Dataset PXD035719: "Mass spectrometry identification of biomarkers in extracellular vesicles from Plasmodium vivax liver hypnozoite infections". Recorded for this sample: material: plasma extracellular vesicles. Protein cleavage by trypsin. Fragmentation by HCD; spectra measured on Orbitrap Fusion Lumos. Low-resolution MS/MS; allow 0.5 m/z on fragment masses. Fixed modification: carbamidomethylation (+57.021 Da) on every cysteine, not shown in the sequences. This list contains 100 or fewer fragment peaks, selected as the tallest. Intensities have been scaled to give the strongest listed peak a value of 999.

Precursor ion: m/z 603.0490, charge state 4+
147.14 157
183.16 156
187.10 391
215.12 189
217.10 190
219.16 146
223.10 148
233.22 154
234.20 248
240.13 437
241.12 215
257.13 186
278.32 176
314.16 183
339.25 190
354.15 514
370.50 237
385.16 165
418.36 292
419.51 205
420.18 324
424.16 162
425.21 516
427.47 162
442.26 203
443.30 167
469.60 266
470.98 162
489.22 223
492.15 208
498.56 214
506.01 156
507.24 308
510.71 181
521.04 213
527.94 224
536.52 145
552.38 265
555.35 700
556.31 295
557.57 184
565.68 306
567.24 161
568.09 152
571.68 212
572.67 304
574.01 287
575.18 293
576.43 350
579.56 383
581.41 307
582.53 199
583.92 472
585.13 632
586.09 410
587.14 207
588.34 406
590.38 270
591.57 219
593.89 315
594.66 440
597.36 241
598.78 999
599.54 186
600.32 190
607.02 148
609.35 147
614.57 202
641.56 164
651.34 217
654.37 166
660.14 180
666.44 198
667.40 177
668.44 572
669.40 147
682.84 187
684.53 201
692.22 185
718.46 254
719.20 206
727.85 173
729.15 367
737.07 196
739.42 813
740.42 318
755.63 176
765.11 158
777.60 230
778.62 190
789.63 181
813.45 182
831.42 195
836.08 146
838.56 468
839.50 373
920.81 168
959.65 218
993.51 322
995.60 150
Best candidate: not identified
Measured neutral mass: 2408.167 Da